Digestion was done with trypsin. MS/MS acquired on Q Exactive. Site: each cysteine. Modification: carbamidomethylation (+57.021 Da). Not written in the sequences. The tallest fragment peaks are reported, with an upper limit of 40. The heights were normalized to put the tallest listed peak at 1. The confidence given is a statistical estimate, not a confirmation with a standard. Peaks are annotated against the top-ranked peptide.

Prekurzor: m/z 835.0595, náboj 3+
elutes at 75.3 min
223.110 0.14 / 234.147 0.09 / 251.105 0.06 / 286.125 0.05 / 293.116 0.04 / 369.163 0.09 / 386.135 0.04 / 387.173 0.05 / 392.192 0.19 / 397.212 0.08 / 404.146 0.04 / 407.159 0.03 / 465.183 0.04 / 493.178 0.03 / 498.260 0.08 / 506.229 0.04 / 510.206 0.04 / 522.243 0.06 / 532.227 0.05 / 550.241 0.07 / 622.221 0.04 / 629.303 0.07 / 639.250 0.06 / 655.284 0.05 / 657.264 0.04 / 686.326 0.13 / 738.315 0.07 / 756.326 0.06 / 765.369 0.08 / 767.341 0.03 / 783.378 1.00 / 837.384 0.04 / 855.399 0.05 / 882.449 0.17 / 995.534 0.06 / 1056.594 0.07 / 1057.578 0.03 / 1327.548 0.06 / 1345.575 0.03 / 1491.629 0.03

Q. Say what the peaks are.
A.
mz,ion
234.15,y2+ +SK
397.21,y3+ +Y
498.26,y4+ +T
629.30,y5+ +M
686.33,y6+ +G
783.38,y7+ +P
392.19,y7++
882.45,y8+ +V
995.53,y9+ +L
251.11,b2+ +SY
657.26,b6+
756.33,b7+ +V
855.40,b8+ +V
1345.58,b14+
765.37,y7-H2O+
510.21,b5-H2O+
639.25,b6-H2O+
738.32,b7-H2O+
837.38,b8-H2O+
1327.55,b14-H2O+
223.11,a2+
286.13,PGM internal
293.12,YE internal
387.17,PGMT internal
407.16,GGYE internal
550.24,PGMTY internal

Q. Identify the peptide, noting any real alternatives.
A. SYGGYEVVGGSSDSYLVPGMTYSK [near certain]

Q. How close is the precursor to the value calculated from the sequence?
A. By calculation the m/z is 835.0493, which means an error of +12.2 ppm.

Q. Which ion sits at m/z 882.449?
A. The ion y8+ accounts for m/z 882.449: the last 8 residues (VPGMTYSK), charge 1+.

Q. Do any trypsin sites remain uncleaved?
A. No.

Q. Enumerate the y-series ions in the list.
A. y2, y3, y4, y5, y6, y7, y8 and y9.